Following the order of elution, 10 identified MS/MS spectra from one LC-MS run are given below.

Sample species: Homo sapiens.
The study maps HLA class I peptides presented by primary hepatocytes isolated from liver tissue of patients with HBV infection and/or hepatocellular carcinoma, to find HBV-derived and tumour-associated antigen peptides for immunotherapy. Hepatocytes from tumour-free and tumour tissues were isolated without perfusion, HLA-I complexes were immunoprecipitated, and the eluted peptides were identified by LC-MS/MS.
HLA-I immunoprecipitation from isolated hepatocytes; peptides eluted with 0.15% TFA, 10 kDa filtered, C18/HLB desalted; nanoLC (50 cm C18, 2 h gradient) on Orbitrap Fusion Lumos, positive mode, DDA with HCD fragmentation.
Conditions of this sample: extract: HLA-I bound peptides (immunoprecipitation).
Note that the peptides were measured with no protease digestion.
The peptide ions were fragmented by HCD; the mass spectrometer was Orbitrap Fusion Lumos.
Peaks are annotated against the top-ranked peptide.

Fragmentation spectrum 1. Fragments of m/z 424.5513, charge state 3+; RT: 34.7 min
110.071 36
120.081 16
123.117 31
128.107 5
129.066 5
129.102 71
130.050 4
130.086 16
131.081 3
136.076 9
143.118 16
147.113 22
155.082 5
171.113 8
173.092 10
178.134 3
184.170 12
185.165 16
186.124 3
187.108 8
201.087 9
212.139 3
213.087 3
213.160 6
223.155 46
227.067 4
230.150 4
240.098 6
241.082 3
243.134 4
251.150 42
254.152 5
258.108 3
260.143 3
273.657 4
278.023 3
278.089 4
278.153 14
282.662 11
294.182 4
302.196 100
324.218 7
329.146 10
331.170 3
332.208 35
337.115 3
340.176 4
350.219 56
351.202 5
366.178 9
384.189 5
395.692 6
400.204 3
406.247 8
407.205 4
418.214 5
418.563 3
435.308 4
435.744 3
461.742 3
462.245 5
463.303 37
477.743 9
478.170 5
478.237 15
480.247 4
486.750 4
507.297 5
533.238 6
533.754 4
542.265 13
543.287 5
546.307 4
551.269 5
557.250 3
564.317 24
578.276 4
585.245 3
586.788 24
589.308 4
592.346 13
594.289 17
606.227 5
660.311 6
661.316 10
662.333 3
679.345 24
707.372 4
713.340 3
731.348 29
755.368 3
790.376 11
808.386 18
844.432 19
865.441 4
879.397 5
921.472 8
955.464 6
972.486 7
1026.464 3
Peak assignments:
110.071 immonium H
120.081 immonium F
129.102 y1-H2O
130.086 y1-NH3
143.118 a2
147.113 y1
171.113 b2
294.182 y2
329.146 int(AEQ)
331.170 b6-NH3^2+
351.202 y3
366.178 y6^2+
477.743 y8-H2O^2+
478.237 y8-NH3^2+
480.247 y4
486.750 y8^2+
542.265 y9-H2O^2+
551.269 y9^2+
578.276 y10-NH3^2+
586.788 y10^2+
594.289 y5
713.340 y6-H2O
731.348 y6
844.432 y7
955.464 y8-NH3
972.486 y8
Candidate: VAEQLHNEGFK
Reliability: 99%
Share of listed intensity explained: 33%
Species: Homo sapiens
Likely interfering peptide: HIVLEDGTKMK/3 at m/z 424.23, with b2 251.150, y2 278.153, b3 350.219, y3 406.247, b4 463.303, y4 507.297, y5 564.317, b5 592.346, y6 679.345, b6 707.372, y7 808.386, b8 865.441, y8 921.472

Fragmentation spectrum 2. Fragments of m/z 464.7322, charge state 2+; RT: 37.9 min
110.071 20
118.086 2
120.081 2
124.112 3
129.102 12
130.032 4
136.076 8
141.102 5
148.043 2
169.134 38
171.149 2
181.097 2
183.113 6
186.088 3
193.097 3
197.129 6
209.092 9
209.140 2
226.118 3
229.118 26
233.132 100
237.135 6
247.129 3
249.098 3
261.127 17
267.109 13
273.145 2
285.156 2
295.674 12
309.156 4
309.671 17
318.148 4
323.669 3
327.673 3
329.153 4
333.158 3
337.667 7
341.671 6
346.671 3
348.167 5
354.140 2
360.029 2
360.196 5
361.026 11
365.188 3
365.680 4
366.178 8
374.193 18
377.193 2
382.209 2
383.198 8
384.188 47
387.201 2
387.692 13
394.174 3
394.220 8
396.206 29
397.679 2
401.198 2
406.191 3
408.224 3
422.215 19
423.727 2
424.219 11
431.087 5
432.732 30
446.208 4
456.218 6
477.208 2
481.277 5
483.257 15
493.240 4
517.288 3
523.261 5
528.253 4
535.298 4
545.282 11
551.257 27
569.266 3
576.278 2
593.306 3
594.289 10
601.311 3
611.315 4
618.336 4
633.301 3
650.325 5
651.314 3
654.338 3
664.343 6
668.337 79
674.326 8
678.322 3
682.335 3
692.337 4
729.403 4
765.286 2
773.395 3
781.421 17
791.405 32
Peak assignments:
110.071 immonium H
118.086 y1
186.088 int(GQ)
197.129 b2-CH4SO
209.140 int(VH-CO)
229.118 y2-H2O
233.132 a2
237.135 int(VH)
247.129 y2
249.098 int(HE-H2O)
261.127 b2
267.109 int(HE)
285.156 int(GQV)
318.148 b3
333.158 b6-NH3^2+
341.671 b6^2+
366.178 y3-H2O
382.209 y7-H2O^2+
384.188 y3
397.679 b7-NH3^2+
406.191 b7^2+
422.215 int(GQVH)
432.732 parent-CH4SO^2+
446.208 b4
456.218 parent-NH3^2+
481.277 b5-CH4SO
483.257 y4
528.253 b5-NH3
593.306 y5-H2O
594.289 y5-NH3
611.315 y5
618.336 b6-CH4SO
650.325 y6-H2O
651.314 y6-NH3
654.338 a6
668.337 y6
682.335 b6
781.421 y7
Candidate: M[+15.9949]LGQVHEV
Reliability: 99%
Share of listed intensity explained: 54%
Species: Homo sapiens

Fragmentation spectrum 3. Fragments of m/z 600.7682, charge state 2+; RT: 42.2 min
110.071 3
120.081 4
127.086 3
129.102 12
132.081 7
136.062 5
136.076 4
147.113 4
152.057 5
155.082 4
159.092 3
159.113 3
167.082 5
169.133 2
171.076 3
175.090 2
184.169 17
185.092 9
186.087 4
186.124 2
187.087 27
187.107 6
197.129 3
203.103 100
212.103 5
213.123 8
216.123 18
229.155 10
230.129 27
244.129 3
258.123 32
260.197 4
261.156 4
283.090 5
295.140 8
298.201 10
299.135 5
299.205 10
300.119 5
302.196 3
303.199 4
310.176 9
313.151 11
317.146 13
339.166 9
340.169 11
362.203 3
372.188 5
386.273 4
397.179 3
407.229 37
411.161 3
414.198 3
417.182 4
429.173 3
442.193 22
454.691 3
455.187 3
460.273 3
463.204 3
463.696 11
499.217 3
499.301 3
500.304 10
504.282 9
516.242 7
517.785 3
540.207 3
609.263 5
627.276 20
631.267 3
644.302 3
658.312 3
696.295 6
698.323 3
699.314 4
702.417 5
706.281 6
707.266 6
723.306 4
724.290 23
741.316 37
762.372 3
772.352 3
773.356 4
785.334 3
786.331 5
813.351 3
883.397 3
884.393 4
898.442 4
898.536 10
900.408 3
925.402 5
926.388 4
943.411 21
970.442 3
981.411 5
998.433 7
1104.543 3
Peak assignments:
159.092 immonium W
185.092 y2-H2O
203.103 y2
230.129 a2
258.123 b2
295.140 int(PSQ-H2O)
299.135 y3-H2O
300.119 y3-NH3
313.151 int(PSQ)
317.146 y3
429.173 int(EGQN)
442.193 int(PSQE)
499.217 int(PSQEG)
627.276 int(PSQEGQ)
631.267 y6
699.314 b6
741.316 y7-H2O
884.393 b8
925.402 y9-H2O
926.388 y9-NH3
943.411 y9
970.442 a9
981.411 b9-NH3
998.433 b9
Candidate: AWPSQEGQNPS
Reliability: 99%
Share of listed intensity explained: 43%
Species: Homo sapiens

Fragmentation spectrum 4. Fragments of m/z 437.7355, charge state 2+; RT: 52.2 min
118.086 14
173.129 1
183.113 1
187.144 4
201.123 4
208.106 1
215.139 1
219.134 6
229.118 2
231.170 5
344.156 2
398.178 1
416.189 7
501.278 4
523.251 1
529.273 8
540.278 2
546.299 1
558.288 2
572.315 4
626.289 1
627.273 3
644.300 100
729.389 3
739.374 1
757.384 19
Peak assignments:
118.086 y1
173.129 int(SI-CO)
183.113 int(SI-H2O)
201.123 int(SI)
229.118 int(ID)
231.170 y2
398.178 b4-H2O
416.189 b4
501.278 a5
529.273 b5
626.289 b6-H2O
627.273 b6-NH3
644.300 b6
729.389 a7
739.374 b7-H2O
757.384 b7
Candidate: RDGSIDLV
Reliability: 99%
Share of listed intensity explained: 88%
Species: Homo sapiens

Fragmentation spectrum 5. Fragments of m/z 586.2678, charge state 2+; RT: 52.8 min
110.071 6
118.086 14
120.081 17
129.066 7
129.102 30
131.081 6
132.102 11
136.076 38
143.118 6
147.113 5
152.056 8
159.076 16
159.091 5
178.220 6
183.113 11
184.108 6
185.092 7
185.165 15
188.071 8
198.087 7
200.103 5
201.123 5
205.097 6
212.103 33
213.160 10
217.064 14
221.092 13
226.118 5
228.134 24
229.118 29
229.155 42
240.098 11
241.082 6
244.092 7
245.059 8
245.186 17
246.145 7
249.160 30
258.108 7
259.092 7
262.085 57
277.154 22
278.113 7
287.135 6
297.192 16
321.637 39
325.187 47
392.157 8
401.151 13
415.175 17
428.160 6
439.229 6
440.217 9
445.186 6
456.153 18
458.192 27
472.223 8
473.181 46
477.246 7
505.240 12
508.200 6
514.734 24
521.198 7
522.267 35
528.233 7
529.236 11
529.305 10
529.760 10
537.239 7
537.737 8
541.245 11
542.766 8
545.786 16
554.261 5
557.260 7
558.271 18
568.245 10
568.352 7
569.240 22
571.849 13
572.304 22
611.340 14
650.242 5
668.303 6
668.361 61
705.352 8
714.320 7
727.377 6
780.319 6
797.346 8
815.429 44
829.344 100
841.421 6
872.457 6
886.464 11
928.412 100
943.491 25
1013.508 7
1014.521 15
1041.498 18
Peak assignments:
118.086 y1
136.076 immonium Y
228.134 y2-H2O
229.118 y2-NH3
246.145 y2
249.160 a2
277.154 b2
440.217 b3
537.239 b4-NH3
554.261 b4
668.303 b5
780.319 b6-NH3
797.346 b6
Candidate: YLYNNEEQV
Reliability: 90%
Share of listed intensity explained: 13%
Species: Homo sapiens

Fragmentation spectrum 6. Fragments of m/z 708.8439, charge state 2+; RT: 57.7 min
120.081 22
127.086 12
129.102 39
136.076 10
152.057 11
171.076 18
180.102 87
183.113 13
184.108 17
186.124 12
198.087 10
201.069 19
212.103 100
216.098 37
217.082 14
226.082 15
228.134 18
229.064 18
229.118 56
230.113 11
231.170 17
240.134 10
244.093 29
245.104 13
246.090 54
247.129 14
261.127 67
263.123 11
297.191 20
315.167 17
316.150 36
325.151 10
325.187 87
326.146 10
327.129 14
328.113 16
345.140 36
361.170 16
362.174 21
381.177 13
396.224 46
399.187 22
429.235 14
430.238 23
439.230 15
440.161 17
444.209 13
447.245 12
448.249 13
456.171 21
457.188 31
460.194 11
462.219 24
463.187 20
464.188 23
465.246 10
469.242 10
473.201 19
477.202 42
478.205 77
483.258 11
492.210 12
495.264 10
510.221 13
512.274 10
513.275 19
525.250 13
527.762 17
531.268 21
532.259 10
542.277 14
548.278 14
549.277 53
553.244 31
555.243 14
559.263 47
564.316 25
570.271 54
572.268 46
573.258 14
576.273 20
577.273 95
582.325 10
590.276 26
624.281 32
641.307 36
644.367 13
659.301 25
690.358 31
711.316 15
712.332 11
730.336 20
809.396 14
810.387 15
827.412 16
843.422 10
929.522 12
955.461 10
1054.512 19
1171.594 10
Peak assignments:
229.064 b2-NH3
229.118 y2-H2O
246.090 b2
247.129 y2
315.167 int(SVQ)
325.187 int(PNI)
326.146 int(NPN)
327.129 int(TNE-H2O)
345.140 int(TNE)
361.170 y3
396.224 int(PNIA)
439.230 int(NPNI)
440.161 b4-NH3
444.209 y4-H2O
457.188 b4
462.219 y4
473.201 int(QTNE)
483.258 int(PNIAS)
542.277 a5
553.244 b5-NH3
570.271 b5
572.268 y5-H2O
573.258 y5-NH3
582.325 int(PNIASV)
590.276 y5
624.281 b6-NH3
641.307 b6
711.316 b7-NH3
809.396 b8-H2O
810.387 b8-NH3
827.412 b8
955.461 b9
1171.594 y11
Candidate: MNPNIASVQTNEV
Reliability: 99%
Share of listed intensity explained: 35%
Species: Homo sapiens

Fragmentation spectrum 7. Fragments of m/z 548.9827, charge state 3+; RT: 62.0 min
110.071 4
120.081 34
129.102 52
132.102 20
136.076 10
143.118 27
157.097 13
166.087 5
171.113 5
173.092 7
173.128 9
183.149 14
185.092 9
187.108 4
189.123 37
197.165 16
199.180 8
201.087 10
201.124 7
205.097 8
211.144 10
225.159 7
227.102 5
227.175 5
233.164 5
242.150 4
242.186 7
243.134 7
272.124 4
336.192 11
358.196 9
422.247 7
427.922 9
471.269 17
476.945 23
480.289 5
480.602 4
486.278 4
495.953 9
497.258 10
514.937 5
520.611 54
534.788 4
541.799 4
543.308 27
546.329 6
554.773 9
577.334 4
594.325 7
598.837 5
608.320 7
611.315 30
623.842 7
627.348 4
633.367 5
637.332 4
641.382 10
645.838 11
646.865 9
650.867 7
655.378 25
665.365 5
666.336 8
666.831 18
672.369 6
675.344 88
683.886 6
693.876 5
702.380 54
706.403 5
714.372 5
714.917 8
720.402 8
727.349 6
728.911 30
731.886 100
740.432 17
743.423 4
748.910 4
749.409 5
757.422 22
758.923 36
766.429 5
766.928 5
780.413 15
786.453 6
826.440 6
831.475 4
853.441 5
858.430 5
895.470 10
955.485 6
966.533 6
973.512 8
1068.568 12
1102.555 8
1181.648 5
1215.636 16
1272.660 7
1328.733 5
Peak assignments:
120.081 immonium F
132.102 y1
171.113 y2-H2O
189.123 y2
225.159 b2-NH3
242.186 b2
336.192 y3
480.289 y8^2+
541.799 b9-NH3^2+
543.308 parent-NH3^3+
546.329 y5
598.837 b10^2+
645.838 y11^2+
646.865 b11-NH3^2+
655.378 b11^2+
702.380 y12^2+
720.402 b12-NH3^2+
728.911 b12^2+
748.910 b13-NH3^2+
749.409 b13-NH3^2+ 13C
757.422 b13^2+
758.923 y13^2+
1272.660 y11-H2O
Candidate: KILESDRKEPLFGI
Reliability: 99%
Share of listed intensity explained: 30%
Species: Homo sapiens

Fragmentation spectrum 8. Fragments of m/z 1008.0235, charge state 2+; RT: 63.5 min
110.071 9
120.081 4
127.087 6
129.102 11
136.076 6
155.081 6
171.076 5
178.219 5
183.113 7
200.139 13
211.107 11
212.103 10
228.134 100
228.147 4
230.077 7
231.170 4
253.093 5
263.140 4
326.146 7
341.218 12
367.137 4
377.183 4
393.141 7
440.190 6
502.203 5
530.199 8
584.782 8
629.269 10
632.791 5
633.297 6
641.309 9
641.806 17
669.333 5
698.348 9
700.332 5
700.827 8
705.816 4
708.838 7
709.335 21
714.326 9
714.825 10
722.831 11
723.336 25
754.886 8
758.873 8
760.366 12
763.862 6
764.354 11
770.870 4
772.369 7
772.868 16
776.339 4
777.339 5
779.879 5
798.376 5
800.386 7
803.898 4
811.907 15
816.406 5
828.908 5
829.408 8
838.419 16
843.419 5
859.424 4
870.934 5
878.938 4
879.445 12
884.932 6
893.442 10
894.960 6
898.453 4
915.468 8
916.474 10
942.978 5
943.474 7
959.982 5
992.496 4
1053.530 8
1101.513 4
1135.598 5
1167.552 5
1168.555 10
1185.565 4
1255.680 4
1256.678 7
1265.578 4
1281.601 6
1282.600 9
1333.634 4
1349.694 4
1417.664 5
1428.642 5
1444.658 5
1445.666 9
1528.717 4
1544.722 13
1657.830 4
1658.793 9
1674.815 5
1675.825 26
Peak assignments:
110.071 immonium H
120.081 immonium F
136.076 immonium Y
200.139 a2
211.107 b2-NH3
228.134 b2
231.170 y2
326.146 int(PNN)
341.218 b3
367.137 int(HDN)
377.183 int(NYV)
393.141 int(DNY)
440.190 int(PNNN)
530.199 int(HDNY)
669.333 int(PNNNTK)
760.366 y6
828.908 y14-H2O^2+
829.408 y14-NH3^2+
859.424 y7
942.978 y16-NH3^2+
943.474 y16-NH3^2+ 13C
1255.680 b11
1349.694 y11
1674.815 y14
Candidate: INLPNNNTKFVHDNYVI
Reliability: 90%
Share of listed intensity explained: 30%
Species: Homo sapiens

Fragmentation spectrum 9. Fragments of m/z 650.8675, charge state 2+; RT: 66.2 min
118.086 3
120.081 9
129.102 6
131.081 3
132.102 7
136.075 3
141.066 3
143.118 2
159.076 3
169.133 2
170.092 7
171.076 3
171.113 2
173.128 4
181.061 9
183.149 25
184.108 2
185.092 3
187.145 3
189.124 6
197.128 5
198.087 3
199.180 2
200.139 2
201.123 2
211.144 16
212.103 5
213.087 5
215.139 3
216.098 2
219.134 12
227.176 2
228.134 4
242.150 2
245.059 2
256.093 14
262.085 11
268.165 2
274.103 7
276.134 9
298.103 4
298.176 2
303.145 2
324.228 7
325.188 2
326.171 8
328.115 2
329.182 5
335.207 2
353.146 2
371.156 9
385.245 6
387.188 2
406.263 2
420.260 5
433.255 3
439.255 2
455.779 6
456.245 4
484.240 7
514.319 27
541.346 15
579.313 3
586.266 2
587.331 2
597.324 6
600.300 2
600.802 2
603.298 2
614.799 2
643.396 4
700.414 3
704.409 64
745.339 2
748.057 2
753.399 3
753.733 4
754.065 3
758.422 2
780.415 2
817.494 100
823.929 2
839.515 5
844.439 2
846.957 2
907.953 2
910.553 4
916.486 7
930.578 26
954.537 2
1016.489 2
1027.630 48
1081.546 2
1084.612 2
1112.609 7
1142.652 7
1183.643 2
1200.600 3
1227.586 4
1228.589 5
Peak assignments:
118.086 y1
131.081 a2
136.075 immonium Y
141.066 b2-H2O
159.076 b2
169.133 int(PV-CO)
171.113 y2-H2O
183.149 int(PI-CO)
185.092 int(DP-CO)
189.124 y2
197.128 int(PV)
199.180 int(IL-CO)
211.144 int(PI)
213.087 int(DP)
227.176 int(IL)
256.093 b3-H2O
268.165 int(PVA)
274.103 b3
324.228 int(PIL)
326.171 int(DPI)
353.146 b4-H2O
371.156 b4
385.245 y4
433.255 int(LYR)
439.255 int(DPIL)
456.245 a5
484.240 b5
514.319 y9^2+
541.346 y5
579.313 b6-H2O
597.324 b6
643.396 int(PILYR)
704.409 y6
817.494 y7
916.486 b8
930.578 y8
1027.630 y9
1084.612 a10
1112.609 b10
1142.652 y10
1183.643 b11
Candidate: ASDPILYRPVAV
Reliability: 99%
Share of listed intensity explained: 69%
Species: Homo sapiens

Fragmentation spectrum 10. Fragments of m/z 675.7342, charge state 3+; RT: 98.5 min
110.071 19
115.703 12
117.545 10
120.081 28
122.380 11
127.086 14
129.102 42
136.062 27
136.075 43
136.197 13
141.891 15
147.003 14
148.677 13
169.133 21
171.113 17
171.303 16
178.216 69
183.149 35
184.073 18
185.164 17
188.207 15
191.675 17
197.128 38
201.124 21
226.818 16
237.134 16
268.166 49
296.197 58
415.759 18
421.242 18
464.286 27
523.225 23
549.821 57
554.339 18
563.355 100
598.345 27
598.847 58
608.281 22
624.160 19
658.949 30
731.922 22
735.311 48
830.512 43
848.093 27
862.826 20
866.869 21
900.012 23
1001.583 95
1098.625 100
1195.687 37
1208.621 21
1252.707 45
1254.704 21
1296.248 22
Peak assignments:
120.081 immonium F
169.133 a2
171.113 int(AV)
197.128 b2
268.166 int(VPA)
296.197 b3
464.286 b5
549.821 y10^2+
563.355 b6
598.345 y11^2+
731.922 y14^2+
830.512 b9
1001.583 y9
1098.625 y10
1195.687 y11
1252.707 y12
Candidate: PVVPAVPIGPPPAGFRDILL
Reliability: 90%
Share of listed intensity explained: 46%
Species: Homo sapiens